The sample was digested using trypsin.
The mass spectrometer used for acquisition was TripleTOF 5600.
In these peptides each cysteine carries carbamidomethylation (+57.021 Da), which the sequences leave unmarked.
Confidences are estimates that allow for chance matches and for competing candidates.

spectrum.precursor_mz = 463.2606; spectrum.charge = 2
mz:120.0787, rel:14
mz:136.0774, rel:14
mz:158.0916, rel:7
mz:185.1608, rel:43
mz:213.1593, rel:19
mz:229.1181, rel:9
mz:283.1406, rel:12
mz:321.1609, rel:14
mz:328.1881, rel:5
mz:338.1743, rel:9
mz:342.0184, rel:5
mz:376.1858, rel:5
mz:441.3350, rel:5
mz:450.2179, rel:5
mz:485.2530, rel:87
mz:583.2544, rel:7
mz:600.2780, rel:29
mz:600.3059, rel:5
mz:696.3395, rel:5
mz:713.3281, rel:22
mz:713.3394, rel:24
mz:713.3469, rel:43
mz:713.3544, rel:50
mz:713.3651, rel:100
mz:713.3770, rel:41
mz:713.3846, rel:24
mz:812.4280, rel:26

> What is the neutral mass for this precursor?
A neutral mass of 924.507 Da follows from (m/z − 1.00728) × 2.

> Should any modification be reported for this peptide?
No, nothing to report.

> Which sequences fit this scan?
LVLDFYR
Match confidence: 0.99

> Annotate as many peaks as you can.
713.3651 (y5); 485.2530 (y3); 600.2780 (y4); 812.4280 (y6); 213.1593 (b2); 136.0774 (Y immonium); 120.0787 (F immonium); 321.1609 (y2-NH3); 229.1181 (int LD); 158.0916 (y1-NH3); 583.2544 (y4-NH3); 696.3395 (y5-NH3); 328.1881 (int VLD); 376.1858 (int LDF)

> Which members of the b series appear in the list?
b2.